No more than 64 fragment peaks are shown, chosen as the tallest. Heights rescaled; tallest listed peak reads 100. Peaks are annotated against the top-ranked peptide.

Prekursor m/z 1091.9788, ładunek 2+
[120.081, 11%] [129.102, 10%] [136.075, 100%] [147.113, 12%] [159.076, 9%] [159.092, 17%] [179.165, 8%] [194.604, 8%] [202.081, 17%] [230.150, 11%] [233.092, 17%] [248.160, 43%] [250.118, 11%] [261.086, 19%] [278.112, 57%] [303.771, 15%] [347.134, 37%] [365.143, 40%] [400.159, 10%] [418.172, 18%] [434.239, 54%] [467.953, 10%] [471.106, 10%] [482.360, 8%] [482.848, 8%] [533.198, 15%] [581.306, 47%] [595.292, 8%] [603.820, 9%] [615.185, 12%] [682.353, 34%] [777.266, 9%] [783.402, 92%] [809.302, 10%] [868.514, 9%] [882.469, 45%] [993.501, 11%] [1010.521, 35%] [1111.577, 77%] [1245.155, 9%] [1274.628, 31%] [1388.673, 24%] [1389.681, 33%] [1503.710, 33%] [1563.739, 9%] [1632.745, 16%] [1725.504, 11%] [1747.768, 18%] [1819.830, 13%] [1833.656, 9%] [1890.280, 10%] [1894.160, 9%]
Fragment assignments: -
Peptide matches: unassigned
Neutral mass: 2181.943 Da

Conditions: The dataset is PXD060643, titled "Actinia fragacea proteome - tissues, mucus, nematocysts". Sample source (organism): Actinia fragacea. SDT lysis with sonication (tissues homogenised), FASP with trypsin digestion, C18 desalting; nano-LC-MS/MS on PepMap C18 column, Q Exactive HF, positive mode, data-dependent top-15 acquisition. Sample conditions: material: nematocysts; extract: SDT buffer protein extract, trypsin digest. Digestion of the proteins employed trypsin. Instrument = Q Exactive HF.